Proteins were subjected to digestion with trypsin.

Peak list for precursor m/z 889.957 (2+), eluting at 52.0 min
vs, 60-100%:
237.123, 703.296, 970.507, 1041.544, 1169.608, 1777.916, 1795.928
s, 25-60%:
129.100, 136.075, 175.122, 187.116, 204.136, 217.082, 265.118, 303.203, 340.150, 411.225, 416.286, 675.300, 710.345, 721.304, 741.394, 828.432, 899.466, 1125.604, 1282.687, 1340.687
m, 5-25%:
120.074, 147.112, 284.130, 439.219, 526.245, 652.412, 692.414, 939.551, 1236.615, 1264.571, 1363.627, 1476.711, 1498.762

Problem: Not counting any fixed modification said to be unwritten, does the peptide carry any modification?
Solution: Yes, the peptide bears cyclisation to pyroglutamate on the N-terminus.

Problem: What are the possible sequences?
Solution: (-17.03)-QLDVSQGETWHVIVGK
Confidence: 99%

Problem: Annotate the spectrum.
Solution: y2 204.136, y10 1125.604, y12 1340.687, a4 411.225, b3 340.150, y3 303.203, y4 416.286, y8 939.551, b12 1363.627, b11 1264.571, b4 439.219, b13 1476.711, b5 526.245, y1 147.112, y6 652.412

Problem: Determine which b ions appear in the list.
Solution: b3, b4, b5, b11, b12 and b13.